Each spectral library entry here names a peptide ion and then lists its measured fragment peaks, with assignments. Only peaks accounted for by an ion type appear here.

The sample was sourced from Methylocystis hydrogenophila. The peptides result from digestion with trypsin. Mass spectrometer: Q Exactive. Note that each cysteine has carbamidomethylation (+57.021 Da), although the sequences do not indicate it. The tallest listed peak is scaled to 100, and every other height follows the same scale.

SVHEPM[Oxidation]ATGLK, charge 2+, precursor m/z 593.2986
84.0448	4	Imm-E-H2O
84.0814	12	Imm-K-NH3
86.0971	22	Imm-L/I
110.0717	54	Imm-H
129.1024	21	y1-H2O
130.0864	14	y1-NH3
143.1181	11	int GL-CO
147.1128	30	y1
159.0765	4	int TG
159.1129	40	a2
169.0967	3	b2-H2O
171.1124	6	int GL
187.1079	8	b2
237.1338	4	int VH
239.1131	10	int HE-CO
249.0986	11	int HE-H2O
260.1955	4	y2
267.1088	53	int HE
306.1562	21	b3-H2O
317.2174	7	y3
324.1667	54	b3
418.2635	6	y4
453.2094	37	b4
468.2513	47	y9-CH4SO^2
489.3003	5	y5
491.2413	5	y9-H2O^2
500.2503	100	y9^2
561.3019	35	precursor-CH4SO^2
584.2936	4	precursor-H2O^2
587.2833	5	int PM[Oxidation]ATGL
669.3934	48	y7-CH4SO
715.3749	4	y7-H2O
733.3916	75	y7
798.4375	15	y8-CH4SO
844.4207	9	y8-H2O
862.4320	28	y8
926.3997	6	b9
935.4971	8	y9-CH4SO
999.4937	14	y9
Reliability: 0.99

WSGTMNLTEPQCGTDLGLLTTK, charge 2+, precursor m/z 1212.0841
248.1609	6	y2
349.2085	13	y3
432.1877	3	b4
462.2928	9	y4
535.2328	3	a5
545.2172	3	b5-H2O
563.2300	2	b5
575.3787	3	y5
632.3972	12	y6
659.2455	6	int PQCGTD
660.2425	8	b6-NH3
677.2717	3	b6
702.3597	3	y13^2
702.8648	3	y13^2 13C
745.4820	12	y7
762.3634	3	a7
772.3464	5	b7-H2O
773.3306	10	b7-NH3
790.3540	9	b7
860.5059	4	y8
873.3954	5	b8-H2O
874.3819	6	b8-NH3
961.5596	3	y9
1002.4370	10	b9-H2O
1003.4232	8	b9-NH3
1018.5789	8	y10
1020.4426	9	b9
1178.6094	10	y11
1203.0857	3	precursor-H2O^2
1203.5798	5	precursor-NH3^2
1289.6360	2	y12-NH3
1306.6676	3	y12
1385.7085	6	y13-H2O
1386.6934	5	y13-NH3
1403.7227	100	y13
1514.7463	7	y14-H2O
1532.7644	19	y14
1633.8151	33	y15
1746.8948	9	y16
1860.9382	8	y17
Reliability: 0.99

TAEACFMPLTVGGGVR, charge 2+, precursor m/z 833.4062
120.0809	4	Imm-F
133.0431	3	Imm-C(cam)
145.0972	11	a2
173.0922	19	b2
173.1283	4	int TV-CO
175.1190	6	y1
187.1440	5	int LT-CO
201.0871	5	int AE
201.1231	3	int TV
215.1390	3	int LT
232.0755	4	int AC
272.1235	3	int AEA
280.1097	3	int CF-CO
284.1241	3	b3-H2O
302.1346	17	b3
308.1061	4	int CF
343.1073	4	int EAC-H2O
355.1606	3	b4-H2O
361.1175	4	int EAC
373.1714	8	b4
379.1425	4	int ACF
439.1471	3	int CFM
445.2520	12	y5
515.1898	2	b5-H2O
533.2042	3	b5
544.3202	5	y6
645.3681	7	y7
680.2715	5	b6
758.4521	3	y8
793.2966	3	b7-H2O
855.5046	100	y9
986.5453	33	y10
1133.6136	30	y11
1293.6450	18	y12
1364.6792	11	y13
1493.7246	2	y14
1494.7231	2	y14 13C
Reliability: 0.99

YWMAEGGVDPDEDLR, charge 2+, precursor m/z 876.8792
136.0758	23	Imm-Y
159.0918	11	Imm-W
175.0901	4	int MA-CO
175.1188	9	y1
201.0870	3	int AE
203.0845	6	int MA
288.2029	36	y2
290.1319	5	int WM-CO
318.1258	4	int WM
322.1549	45	a2
332.1281	6	int MAE
350.1500	88	b2
389.1632	5	int WMA
403.2309	5	y3
481.1908	20	b3
518.2085	2	int WMAE
524.2300	2	a4
532.2734	12	y4
552.2275	7	b4
647.3002	2	y5
653.2755	3	a5
681.2673	3	b5
727.3300	2	y6-NH3
744.3519	100	y6
795.3201	2	b7
859.3785	25	y7
894.3805	1	b8
958.4488	7	y8
1015.4685	15	y9
1072.4910	55	y10
1183.5177	5	y11-H2O
1201.5338	30	y11
1272.5707	41	y12
1403.6125	38	y13
Reliability: 0.99